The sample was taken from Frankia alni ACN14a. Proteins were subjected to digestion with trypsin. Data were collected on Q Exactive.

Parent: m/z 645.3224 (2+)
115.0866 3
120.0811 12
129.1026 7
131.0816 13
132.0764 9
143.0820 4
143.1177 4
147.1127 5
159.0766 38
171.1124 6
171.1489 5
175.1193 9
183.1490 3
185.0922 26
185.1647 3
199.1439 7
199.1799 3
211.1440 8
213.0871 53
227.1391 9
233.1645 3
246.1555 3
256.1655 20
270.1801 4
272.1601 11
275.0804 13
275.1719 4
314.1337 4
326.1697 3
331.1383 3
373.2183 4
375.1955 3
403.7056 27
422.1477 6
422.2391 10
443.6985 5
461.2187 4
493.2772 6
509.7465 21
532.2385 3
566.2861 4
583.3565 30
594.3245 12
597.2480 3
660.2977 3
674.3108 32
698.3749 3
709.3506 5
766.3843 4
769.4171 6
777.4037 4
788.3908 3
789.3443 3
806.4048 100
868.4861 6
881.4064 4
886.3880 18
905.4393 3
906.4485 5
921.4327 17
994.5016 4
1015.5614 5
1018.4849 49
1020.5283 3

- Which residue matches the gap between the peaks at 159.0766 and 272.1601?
  The spacing comes out at 113.0835. That corresponds to leucine or isoleucine (L/I), residue mass 113.0841.

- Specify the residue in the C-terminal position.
  It is lysine (K).

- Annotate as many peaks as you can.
  immonium F (120.08), y1-H2O (129.10), a2 (131.08), y1 (147.11), b2 (159.08), int. LP-CO (183.15), int. PD-CO (185.09), int. LP (211.14), int. PD (213.09), b3 (272.16), y3 (275.17), int. PDT (314.13), int. LPD (326.17), y8^2 (403.71), y4 (422.24), y9^2 (461.22), y5 (493.28), y10^2 (509.75), int. PDTAF (532.24), y11^2 (566.29), y6 (594.32), int. PDPDTA (597.25), y7 (709.35), y8-H2O (788.39), y8 (806.40), y9 (921.43), y10 (1018.48)

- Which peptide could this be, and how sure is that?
  SALPDPDTAFGAK
Chance of being right: 99%

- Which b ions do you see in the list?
  b2 and b3.

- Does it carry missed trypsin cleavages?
  Missed sites: 0.